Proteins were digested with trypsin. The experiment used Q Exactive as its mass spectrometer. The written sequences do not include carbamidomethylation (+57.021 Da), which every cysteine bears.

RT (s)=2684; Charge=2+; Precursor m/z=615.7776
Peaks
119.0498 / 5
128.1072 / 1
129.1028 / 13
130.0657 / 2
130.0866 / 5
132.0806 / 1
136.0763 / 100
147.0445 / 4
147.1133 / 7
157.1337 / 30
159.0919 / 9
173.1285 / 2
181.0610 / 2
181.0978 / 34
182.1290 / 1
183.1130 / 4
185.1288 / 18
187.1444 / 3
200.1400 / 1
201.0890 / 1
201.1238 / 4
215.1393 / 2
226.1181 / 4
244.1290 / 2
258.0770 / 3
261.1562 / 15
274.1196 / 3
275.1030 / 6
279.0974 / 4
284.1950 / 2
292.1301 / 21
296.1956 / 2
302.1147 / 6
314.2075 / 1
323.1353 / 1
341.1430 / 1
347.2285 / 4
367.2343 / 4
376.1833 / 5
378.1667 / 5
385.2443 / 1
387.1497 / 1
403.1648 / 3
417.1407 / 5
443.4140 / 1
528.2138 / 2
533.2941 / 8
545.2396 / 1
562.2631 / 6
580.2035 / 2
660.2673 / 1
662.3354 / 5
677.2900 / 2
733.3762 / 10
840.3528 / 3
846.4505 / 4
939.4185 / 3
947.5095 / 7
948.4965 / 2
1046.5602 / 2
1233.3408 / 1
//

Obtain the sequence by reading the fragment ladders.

Neutral mass 1229.541 Da (precursor m/z 615.7776, 2+).

With water plus a proton (19.018) as the starting point, the y ladder from the C-terminus reads:
y1 147.1133: +128.0955 = K
y2 261.1562: +114.0429 = N
y3 376.1833: +115.0271 = D
y4 562.2631: +186.0798 = W
y5 677.2900: +115.0269 = D
y6 840.3528: +163.0628 = Y
y7 939.4185: +99.0657 = V
Intact peptide (MH+) less the final y ion: 291.13 = a gap that could be Q + Y

Result: {291.13}VYDWDNK, incomplete where a mass is shown.

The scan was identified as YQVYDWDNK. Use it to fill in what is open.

The gap of 291.13 is YQ, calculated 291.122.
Whole peptide: calculated 1229.535 Da, measured 1229.541.

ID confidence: near certain, 99%
Explained peaks:
* 147.1133 = y1
* 261.1562 = y2
* 376.1833 = y3
* 562.2631 = y4
* 677.2900 = y5
* 840.3528 = y6
* 939.4185 = y7
* 292.1301 = b2
* 129.1028 = y1-18
* 130.0866 = y1-17
* 244.1290 = y2-17
* 545.2396 = y4-17
* 660.2673 = y5-17
* 274.1196 = b2-18
* 275.1030 = b2-17
* 279.0974 = internal YD
* 302.1147 = internal DW
* 378.1667 = internal VYD
* 417.1407 = internal DWD
* 580.2035 = internal YDWD
* 136.0763 = imm Y
* 159.0919 = imm W
Looks chimeric with: AIVTLAEGESIK (2+), giving b2 185.1288, b3 284.1950, y3 347.2285, b4 385.2443, y5 533.2941, y6 662.3354, y7 733.3762, y9 947.5095